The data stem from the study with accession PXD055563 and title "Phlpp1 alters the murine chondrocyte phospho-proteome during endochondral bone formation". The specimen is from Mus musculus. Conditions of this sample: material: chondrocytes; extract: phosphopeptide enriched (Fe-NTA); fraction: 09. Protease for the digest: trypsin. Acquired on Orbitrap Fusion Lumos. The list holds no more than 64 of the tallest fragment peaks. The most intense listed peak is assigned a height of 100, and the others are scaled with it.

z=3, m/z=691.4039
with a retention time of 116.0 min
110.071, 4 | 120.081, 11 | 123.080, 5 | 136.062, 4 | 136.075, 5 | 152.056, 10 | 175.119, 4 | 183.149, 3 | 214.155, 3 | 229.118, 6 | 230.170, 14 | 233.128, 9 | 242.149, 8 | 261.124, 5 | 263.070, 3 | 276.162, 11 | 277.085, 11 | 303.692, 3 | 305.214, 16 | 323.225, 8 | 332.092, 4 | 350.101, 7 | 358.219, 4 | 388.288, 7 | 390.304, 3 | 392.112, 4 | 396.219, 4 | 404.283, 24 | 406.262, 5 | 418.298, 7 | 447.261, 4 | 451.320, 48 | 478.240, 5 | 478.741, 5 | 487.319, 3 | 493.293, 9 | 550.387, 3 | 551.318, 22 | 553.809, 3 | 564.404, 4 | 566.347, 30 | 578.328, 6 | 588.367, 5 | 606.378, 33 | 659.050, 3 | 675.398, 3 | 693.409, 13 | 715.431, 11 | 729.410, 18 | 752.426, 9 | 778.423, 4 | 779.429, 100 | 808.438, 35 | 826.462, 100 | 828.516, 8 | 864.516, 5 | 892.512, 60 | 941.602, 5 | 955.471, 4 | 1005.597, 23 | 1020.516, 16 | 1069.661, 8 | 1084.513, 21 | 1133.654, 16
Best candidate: [+304.2071]-VM[+15.9949]LDLLQIPYDK[+304.2071]
Confidence in the match: secure
Other candidates: nothing close
Mods: a TMTpro tag on the N-terminus, oxidation on M2 and a TMTpro tag on K12
Precursor mass error: +0.7 ppm
Share of listed intensity explained: 62%
Bond coverage: 10 of 11
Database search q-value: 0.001
Source protein: Inositol 1,4,5-trisphosphate-gated calcium channel ITPR3 (Itpr3, P70227)
Residues: 1205-1216
Organism: Mus musculus
Measured neutral mass: 2071.190 Da
Residues the ladder does not order: L3-D4
Fragment ions: y1 at 451.320, y2 at 566.347, y3 at 729.410, y4 at 826.462, b1 at 404.283, b2 at 551.318, b4 at 779.429, b5 at 892.512, b6 at 1005.597, b7 at 1133.654, b2-64 at 487.319, b4-64 at 715.431, b5-64 at 828.516, b6-64 at 941.602, b7-64 at 1069.661, a5 at 864.516, internal LQ-28 at 214.155, internal LD at 229.118, internal PY-28 at 233.128, internal LQ at 242.149, internal PY at 261.124, Y immonium at 136.075, cleaved tag at 305.214